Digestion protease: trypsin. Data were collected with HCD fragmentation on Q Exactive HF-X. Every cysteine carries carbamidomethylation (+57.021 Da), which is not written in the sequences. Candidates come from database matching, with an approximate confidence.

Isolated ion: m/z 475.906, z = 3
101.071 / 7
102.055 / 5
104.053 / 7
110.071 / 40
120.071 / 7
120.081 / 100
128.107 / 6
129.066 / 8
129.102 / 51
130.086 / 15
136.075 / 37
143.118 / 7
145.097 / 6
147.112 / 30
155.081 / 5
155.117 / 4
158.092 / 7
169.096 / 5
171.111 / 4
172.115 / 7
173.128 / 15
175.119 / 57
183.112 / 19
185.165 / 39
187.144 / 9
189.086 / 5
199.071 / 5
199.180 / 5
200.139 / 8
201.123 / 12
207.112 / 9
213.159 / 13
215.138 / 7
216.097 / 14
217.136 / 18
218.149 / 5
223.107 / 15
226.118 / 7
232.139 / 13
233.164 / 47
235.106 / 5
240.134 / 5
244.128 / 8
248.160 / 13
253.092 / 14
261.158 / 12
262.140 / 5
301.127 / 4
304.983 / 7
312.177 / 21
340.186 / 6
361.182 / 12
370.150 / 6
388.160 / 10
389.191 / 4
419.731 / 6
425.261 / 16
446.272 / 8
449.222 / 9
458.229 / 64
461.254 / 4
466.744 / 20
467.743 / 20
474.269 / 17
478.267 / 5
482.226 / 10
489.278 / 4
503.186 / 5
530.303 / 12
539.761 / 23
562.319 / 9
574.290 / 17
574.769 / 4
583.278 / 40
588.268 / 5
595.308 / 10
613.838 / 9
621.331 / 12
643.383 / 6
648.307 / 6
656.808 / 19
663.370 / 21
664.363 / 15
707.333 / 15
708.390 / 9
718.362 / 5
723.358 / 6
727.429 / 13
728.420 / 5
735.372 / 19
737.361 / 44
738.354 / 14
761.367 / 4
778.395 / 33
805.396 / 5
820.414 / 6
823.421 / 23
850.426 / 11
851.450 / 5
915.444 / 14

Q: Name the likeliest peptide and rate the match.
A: LFSYHDTHIHR (confidence 99%)

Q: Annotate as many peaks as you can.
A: 175.119 -> y1, 312.177 -> y2, 425.261 -> y3, 562.319 -> y4, 663.370 -> y5, 778.395 -> y6, 915.444 -> y7, 458.229 -> y7 2+, 539.761 -> y8 2+, 583.278 -> y9 2+, 656.808 -> y10 2+, 261.158 -> b2, 648.307 -> b5, 158.092 -> y1-NH3, 761.367 -> y6-NH3, 449.222 -> y7-H2O 2+, 574.769 -> y9-NH3 2+, 233.164 -> a2, 207.112 -> internal-FS-CO, 235.106 -> internal-FS, 253.092 -> internal-HD, 301.127 -> internal-YH, 370.150 -> internal-SYH-H2O, 388.160 -> internal-SYH, 503.186 -> internal-SYHD, 110.071 -> immonium H, 120.081 -> immonium F, 136.075 -> immonium Y